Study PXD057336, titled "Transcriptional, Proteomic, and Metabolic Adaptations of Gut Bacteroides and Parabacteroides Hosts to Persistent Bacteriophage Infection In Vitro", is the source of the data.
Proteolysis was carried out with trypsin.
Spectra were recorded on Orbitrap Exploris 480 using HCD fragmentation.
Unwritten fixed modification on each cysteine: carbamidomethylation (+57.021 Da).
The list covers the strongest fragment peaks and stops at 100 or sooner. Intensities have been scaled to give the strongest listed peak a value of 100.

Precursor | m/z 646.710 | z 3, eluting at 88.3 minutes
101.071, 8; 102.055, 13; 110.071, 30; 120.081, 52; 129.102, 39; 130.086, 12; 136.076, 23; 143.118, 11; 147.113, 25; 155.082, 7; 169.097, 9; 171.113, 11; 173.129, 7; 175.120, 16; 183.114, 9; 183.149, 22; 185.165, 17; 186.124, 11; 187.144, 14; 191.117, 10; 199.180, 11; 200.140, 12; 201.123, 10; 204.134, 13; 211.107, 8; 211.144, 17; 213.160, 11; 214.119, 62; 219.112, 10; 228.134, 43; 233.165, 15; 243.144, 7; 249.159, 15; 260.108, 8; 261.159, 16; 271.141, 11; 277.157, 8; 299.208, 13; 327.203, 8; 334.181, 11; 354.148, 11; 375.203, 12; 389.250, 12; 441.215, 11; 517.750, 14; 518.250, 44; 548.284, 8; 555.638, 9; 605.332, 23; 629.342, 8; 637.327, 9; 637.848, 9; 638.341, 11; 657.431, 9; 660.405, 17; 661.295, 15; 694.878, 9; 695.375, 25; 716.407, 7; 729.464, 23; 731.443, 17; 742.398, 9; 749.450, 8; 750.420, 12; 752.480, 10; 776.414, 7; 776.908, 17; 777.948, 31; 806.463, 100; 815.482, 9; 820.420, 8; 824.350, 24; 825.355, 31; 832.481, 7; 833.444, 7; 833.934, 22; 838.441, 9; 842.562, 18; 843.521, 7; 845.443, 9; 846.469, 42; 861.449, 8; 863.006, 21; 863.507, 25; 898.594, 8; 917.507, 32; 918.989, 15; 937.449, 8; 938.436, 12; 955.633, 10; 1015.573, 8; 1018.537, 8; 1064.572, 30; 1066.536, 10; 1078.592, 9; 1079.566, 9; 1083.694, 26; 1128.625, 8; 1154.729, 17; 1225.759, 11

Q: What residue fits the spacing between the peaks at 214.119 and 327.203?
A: The peaks are 113.084 apart, matching leucine or isoleucine (L/I) with residue mass 113.084.

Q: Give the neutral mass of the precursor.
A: Multiplying (m/z − 1.00728) by 3 gives a neutral mass of 1937.108 Da.

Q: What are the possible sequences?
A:
* GGVIGGGSGAAAGAIIGGLIGKGK	confident

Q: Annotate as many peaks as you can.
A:
ion	m/z
y20(2+)	806.463
b3	214.119
y1-H2O	129.102
y19(2+)	777.948
y12	1083.694
y21(2+) iso1	863.507
y1	147.113
y8	729.464
y21(2+)	863.006
y13	1154.729
a4	299.208
y2	204.134
y1-NH3	130.086
y4	389.250
int. GAAA	271.141
y14	1225.759
a3	186.124
y10	955.633
b4	327.203
y18(2+)	749.450
int. GKG	243.144
Further peaks fit a co-eluting peptide: LNFADASTALLR [z=2] - y1 175.120, b2 228.134, b3 375.203, y6 660.405, y7 731.443, y8 846.469, y9 917.507, y10 1064.572